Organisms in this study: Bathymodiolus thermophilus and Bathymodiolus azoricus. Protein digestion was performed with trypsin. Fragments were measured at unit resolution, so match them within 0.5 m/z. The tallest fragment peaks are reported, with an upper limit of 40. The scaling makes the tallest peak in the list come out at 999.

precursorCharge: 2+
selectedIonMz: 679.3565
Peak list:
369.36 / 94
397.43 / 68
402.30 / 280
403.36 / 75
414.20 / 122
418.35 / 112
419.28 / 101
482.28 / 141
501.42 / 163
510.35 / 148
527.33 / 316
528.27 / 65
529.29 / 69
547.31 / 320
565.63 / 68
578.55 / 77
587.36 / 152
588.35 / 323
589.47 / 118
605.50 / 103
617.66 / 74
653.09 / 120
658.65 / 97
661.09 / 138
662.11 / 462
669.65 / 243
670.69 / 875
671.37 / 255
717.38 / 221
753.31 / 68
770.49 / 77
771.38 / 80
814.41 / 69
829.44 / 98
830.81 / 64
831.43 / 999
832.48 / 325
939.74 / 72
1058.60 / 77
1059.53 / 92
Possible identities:
* LADNINESVNLR - 99%
Modified residues: none
Calculated monoisotopic mass: 1356.6997 Da
Precursor error: -1.0 ppm
Bond coverage: 8 of 11
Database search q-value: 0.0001
Precursor neutral mass: 1356.698 Da
Matched peaks:
y3	402.30
y4	501.42
y5	588.35
y6	717.38
y7	831.43
y9	1058.60
y10++	587.36
b4	414.20
b5	527.33
b7	770.49
y7-NH3	814.41
b5-NH3	510.35
b7-NH3	753.31
a8	829.44
precursor-H2O++	670.69
y3 M+1	403.36
b5 M+1	528.27
y5 M+1	589.47
y7 M+1	832.48